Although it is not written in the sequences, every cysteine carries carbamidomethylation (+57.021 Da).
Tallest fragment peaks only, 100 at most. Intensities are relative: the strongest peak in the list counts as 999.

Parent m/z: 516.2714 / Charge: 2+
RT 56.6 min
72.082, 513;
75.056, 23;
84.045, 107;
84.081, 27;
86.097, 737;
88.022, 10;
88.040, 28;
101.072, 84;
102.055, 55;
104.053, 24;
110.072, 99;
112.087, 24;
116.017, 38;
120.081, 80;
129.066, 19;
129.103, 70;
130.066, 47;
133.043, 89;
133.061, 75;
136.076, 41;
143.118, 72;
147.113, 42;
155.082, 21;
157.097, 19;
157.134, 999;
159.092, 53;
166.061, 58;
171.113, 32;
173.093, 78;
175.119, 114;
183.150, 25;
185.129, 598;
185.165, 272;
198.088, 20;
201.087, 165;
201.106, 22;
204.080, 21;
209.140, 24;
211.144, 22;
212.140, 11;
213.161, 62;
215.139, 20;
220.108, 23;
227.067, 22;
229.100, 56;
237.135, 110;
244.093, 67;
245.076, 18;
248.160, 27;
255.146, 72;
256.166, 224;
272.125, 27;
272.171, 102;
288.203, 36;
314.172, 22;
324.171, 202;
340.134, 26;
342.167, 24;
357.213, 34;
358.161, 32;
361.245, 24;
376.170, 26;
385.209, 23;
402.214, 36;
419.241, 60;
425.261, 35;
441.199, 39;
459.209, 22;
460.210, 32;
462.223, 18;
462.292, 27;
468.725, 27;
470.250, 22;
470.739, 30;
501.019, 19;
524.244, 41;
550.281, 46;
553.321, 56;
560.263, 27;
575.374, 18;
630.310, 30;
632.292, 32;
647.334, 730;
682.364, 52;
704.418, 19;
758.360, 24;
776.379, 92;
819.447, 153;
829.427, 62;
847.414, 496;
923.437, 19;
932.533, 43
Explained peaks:
- a2, 157.13
- imm L/I, 86.10
- y5, 647.33
- b2, 185.13
- y7, 847.41
- b3, 256.17
- y5 2+, 324.17
- int. AE, 201.09
- y1, 175.12
- imm E-H2O, 84.05
- y2, 272.17
- y6, 776.38
- imm F, 120.08
- int. AE-CO, 173.09
- y2-NH3, 255.15
- y3, 419.24
- int. PM, 229.10
- imm E, 102.06
- y4, 550.28
- y3-NH3, 402.21
- a4, 357.21
- y5-NH3, 630.31
- int. PMF, 376.17
- imm M, 104.05
- imm R-NH3, 112.09
- y6-H2O, 758.36
- b4, 385.21
- int. PM-CO, 201.11
- int. IAE, 314.17
Sequence: AIAEPMFPR
ID confidence: 99%
Chemical formula: C47H74N12O12S
Precursor error: +1.2 ppm
Share of listed intensity explained: 62%
Bonds covered: 7 of 8
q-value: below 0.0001
Source protein: Lipid A biosynthesis acyltransferase (Pden_1273, A1B1I4)
Location: 172-180
Measured neutral mass: 1030.528 Da

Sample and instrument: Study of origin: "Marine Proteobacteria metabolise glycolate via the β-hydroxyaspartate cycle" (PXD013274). Taxon: Paracoccus denitrificans PD1222. Sample details: strain: PD1222; material: cells; time: mid-exponential phase; extract: SDS lysate, tryptic peptides (SP3). Protein cleavage by trypsin. Instrument of acquisition: Q Exactive.